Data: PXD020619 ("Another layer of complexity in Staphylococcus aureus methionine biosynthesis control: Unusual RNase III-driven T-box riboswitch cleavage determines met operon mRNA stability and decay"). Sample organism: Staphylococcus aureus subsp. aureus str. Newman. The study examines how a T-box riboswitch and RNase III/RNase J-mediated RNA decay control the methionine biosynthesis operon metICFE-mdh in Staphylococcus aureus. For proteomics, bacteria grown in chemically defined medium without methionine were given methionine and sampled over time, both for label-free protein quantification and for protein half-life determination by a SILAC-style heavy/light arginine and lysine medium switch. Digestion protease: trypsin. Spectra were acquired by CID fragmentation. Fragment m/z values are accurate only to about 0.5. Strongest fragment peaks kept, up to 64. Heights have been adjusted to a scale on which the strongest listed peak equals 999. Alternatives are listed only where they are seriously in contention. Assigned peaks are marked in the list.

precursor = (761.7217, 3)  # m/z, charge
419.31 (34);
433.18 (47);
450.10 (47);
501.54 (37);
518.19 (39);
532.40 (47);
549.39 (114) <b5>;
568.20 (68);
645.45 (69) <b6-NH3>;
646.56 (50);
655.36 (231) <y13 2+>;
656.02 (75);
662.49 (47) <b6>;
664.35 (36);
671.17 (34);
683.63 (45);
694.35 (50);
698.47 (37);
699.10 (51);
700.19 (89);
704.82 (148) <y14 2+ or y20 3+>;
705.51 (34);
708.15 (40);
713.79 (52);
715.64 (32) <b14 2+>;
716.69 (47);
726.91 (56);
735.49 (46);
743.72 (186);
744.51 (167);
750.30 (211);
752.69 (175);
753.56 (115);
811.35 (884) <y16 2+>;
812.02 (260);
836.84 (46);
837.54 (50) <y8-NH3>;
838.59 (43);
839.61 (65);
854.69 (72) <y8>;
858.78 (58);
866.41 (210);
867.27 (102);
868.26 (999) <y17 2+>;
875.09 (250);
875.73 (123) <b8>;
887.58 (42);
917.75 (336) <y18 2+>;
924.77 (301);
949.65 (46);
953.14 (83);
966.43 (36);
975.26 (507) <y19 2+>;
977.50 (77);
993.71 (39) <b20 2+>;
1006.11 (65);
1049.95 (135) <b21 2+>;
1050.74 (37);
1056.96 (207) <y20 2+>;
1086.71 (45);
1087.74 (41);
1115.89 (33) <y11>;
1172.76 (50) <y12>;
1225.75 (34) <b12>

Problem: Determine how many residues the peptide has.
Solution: It contains 22 residues.

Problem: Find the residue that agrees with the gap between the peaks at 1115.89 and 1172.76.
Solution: Gap 56.87: glycine (G), residue mass 57.02.

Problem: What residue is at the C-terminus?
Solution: R = arginine.

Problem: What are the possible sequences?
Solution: GNYDVLVNVHGGGFTGQAQAIR[Label:13C(6)15N(4)], 99%